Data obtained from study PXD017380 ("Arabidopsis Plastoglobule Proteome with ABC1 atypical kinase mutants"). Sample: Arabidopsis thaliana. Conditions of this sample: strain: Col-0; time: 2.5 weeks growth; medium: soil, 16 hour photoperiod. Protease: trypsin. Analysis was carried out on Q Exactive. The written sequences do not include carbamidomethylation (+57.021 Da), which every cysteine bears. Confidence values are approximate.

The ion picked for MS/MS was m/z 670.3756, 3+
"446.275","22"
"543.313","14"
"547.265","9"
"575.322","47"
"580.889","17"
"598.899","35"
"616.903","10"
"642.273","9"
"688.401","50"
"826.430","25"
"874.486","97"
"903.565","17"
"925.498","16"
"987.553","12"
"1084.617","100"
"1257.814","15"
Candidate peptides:
  VLDQLQEVPIWLELASR (confidence 0.90)
Intensity explained: 75%; Bonds covered: 7 of 16; Observed mass: 2008.105 Da
Assigned peaks: 446.275 y4, 575.322 y5, 688.401 y6, 874.486 y7, 987.553 y8, 1084.617 y9, 826.430 b7, 925.498 b8